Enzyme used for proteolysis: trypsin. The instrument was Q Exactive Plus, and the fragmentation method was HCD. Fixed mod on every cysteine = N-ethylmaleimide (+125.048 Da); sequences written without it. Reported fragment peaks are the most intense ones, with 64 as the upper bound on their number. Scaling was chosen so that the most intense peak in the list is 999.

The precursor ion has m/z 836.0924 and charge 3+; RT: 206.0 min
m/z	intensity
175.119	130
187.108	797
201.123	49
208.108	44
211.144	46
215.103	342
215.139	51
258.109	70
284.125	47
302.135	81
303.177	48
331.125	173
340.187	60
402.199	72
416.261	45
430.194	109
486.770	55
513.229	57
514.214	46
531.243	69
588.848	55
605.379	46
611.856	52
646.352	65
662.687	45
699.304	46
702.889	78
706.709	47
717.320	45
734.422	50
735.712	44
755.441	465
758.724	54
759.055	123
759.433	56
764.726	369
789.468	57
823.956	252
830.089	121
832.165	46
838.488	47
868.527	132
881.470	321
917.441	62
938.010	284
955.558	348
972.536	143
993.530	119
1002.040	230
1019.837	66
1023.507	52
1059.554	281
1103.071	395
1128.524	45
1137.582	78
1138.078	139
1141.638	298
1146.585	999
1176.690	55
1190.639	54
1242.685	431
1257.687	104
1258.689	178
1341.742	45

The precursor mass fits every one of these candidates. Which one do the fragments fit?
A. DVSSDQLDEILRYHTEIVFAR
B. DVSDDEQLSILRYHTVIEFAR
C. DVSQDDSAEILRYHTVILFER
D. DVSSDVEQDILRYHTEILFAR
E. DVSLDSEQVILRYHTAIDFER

DVSSDQLDEILRYHTEIVFAR, listed as A.

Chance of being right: 99%
Peak annotations: 175.119 -> y1; 187.108 -> a2; 215.103 -> b2; 284.125 -> b3-H2O; 302.135 -> b3; 331.125 -> int(SDQ); 486.770 -> y8^2+; 605.379 -> y5; 646.352 -> y10^2+; 702.889 -> y11^2+; 734.422 -> y6; 735.712 -> y18^3+; 759.433 -> y12^2+; 764.726 -> y19^3+; 823.956 -> y13^2+; 830.089 -> p-H2O^3+; 881.470 -> y14^2+; 938.010 -> y15^2+; 972.536 -> y8; 993.530 -> y16-NH3^2+; 1002.040 -> y16^2+; 1059.554 -> y17^2+; 1103.071 -> y18^2+; 1137.582 -> y19-H2O^2+; 1138.078 -> y19-NH3^2+; 1146.585 -> y19^2+